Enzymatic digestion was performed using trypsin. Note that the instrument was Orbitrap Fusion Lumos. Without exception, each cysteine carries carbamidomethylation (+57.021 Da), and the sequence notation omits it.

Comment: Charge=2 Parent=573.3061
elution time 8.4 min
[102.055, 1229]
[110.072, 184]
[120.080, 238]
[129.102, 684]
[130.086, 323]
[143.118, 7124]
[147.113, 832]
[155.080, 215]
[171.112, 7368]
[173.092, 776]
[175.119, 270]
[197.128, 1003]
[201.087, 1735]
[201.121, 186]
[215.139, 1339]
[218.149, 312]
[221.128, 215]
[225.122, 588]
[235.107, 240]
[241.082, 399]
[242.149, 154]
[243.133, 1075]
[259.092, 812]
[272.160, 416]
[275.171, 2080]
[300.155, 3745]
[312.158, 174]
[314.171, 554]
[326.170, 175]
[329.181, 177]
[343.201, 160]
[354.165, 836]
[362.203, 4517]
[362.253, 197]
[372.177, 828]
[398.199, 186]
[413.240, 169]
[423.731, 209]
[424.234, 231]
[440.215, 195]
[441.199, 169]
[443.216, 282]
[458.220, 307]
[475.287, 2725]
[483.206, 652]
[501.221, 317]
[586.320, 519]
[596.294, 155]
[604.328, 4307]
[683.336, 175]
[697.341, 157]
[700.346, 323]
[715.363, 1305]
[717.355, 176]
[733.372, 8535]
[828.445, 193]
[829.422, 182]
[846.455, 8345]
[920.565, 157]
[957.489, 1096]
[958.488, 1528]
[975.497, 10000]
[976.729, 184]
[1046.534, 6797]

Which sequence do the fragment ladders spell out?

The precursor is at m/z 573.3061, its charge is 2+, and its neutral mass is 1144.598 Da.

y series, C-terminal end first, starting from the mass of water plus a proton (19.018):
y1 147.113: +128.095 = K
y3 362.203: +215.090 = a mass that would fit N + T, or Q + S
y4 475.287: +113.084 = L/I
y5 604.328: +129.041 = E
y6 733.372: +129.044 = E
y7 846.455: +113.083 = L/I
How far from the last y ion to MH+? 299.15 = a mass that would fit L/I + W

From the N-terminus, the b series, with one proton (1.007) as its origin:
b2 201.087: +200.080 = a mass that would fit A + E
b3 300.155: +99.068 = V
b4 413.240: +113.085 = L/I

Sequence with mass gaps: [gap 200.080]VLEEL[gap 215.090]K. Any L could be I.

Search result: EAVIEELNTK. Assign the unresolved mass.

200.080 Da is EA, whose residues add up to 200.080.
215.090 Da is NT, whose residues add up to 215.091.
Calculated mass 1144.598 Da; observed 1144.598 Da.

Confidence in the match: 0.99
Peak labels: y1 147.113, y3 362.203, y4 475.287, y5 604.328, y6 733.372, y7 846.455, y7++ 423.731, b2 201.087, b3 300.155, b4 413.240, y1-H2O 129.102, y1-NH3 130.086, y5-H2O 586.320, y6-H2O 715.363, y7-H2O 828.445, y7-NH3 829.422, a1 102.055, a2 173.092, a3 272.160, internal-AV-CO 143.118, internal-AV 171.112, internal-IE-CO 215.139, internal-IE-H2O 225.122, internal-EE-H2O 241.082, internal-IE 243.133, internal-EE 259.092, internal-LNT 329.181, internal-IEE-H2O 354.165, internal-IEE 372.177, internal-ELNT 458.220